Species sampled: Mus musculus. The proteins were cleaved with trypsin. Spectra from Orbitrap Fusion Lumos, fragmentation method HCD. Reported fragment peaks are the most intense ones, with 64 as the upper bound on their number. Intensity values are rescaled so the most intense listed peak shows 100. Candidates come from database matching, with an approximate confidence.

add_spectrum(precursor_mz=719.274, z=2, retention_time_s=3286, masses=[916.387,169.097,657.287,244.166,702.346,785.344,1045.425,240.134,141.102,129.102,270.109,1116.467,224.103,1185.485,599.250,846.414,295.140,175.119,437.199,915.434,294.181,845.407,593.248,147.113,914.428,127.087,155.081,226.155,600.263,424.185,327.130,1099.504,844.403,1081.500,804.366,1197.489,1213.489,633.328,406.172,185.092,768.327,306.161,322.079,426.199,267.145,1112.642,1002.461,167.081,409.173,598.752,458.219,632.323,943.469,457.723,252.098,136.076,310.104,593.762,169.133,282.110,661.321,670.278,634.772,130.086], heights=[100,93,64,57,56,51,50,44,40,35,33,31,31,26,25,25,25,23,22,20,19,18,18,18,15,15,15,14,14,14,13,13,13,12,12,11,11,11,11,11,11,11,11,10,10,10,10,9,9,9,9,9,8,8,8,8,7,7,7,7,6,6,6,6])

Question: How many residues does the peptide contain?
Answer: It has 12 residues.

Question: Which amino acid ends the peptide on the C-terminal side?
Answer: R (arginine).

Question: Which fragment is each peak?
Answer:
y1 +R 175.12
y2 +M 306.16
y3 +M 437.20
y4 +Y 600.26
y5 +G 657.29
y6 +Q 785.34
y7 +M 916.39
y8 +E 1045.43
y9 +A 1116.47
b2 +GP 155.08
b3 +S(+79.97) 322.08
y6-NH3 768.33
y10-H3PO4 1185.49
y10-H3PO4++ 593.25
b3-H3PO4 224.10
b4-H3PO4 295.14
b5-H3PO4 424.19
a2 127.09
precursor-H3PO4++ 670.28
imm Y 136.08

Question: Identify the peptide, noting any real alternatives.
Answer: GPS(+79.97)AEMQGYMMR
Probability correct: 0.99

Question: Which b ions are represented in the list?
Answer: b2 and b3.

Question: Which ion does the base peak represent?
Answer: The identity of the m/z 916.387 peak is y7: the last 7 residues (MQGYMMR), charge 1+.